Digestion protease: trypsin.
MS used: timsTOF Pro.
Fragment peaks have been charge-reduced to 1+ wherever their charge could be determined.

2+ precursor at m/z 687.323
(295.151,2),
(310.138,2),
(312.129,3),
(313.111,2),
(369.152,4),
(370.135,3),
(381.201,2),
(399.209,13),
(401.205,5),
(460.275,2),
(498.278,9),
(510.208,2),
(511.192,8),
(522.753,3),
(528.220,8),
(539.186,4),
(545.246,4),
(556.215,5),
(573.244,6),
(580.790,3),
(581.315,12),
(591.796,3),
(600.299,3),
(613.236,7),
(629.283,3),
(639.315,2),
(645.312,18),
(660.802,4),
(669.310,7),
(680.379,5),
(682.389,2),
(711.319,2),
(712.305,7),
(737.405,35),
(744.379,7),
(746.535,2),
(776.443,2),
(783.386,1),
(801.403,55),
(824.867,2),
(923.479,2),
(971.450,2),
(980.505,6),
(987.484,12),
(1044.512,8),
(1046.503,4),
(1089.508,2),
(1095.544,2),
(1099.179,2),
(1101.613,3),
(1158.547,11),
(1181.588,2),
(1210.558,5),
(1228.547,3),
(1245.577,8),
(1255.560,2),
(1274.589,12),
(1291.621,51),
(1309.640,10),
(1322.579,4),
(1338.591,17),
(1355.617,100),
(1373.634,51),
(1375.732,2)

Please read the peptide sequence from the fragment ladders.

Converting the precursor at m/z 687.323 (2+) to neutral mass gives 1372.631 Da.

Reading the y ions from the C-terminus, with water plus a proton (19.018) as the start:
y? 399.209: +380.191 = an unassigned stretch
y? 498.278: +99.069 = V
y? 645.312: +147.034 = M(+15.99)
y? 744.379: +99.067 = V
y? 801.403: +57.024 = G
y? 987.484: +186.081 = W
y? 1044.512: +57.028 = G
y? 1158.547: +114.035 = N
y? 1245.577: +87.030 = S
Difference between MH+ and the last y ion: 128.06 = Q

Combined: QSNGWGVM(ox)V<gap 380.191>. These steps give only the mass of each gap.

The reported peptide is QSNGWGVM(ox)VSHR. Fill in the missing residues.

- SHR: calculated 380.192, observed 380.191
Calculated mass 1372.631 Da; observed 1372.631 Da.

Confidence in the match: very high, 99%
Fragment matches:
- y2-NH3, 295.15
- b3-H2O, 312.13
- b3-NH3, 313.11
- b4-H2O, 369.15
- b4-NH3, 370.14
- y3-H2O, 381.20
- y3, 399.21
- y7++, 401.21
- y4, 498.28
- y9++, 522.75
- a5, 545.25
- b5-NH3, 556.22
- b5, 573.24
- y5-CH4SO, 581.32
- b6-NH3, 613.24
- y5, 645.31
- y6-CH4SO, 680.38
- b7-H2O, 711.32
- b7-NH3, 712.31
- y7-CH4SO, 737.41
- y6, 744.38
- y7-H2O, 783.39
- y7, 801.40
- y8-CH4SO, 923.48
- y9-CH4SO, 980.51
- y8, 987.48
- y9, 1044.51
- y10, 1158.55
- y11-NH3, 1228.55
- y11, 1245.58
- parent, 1373.63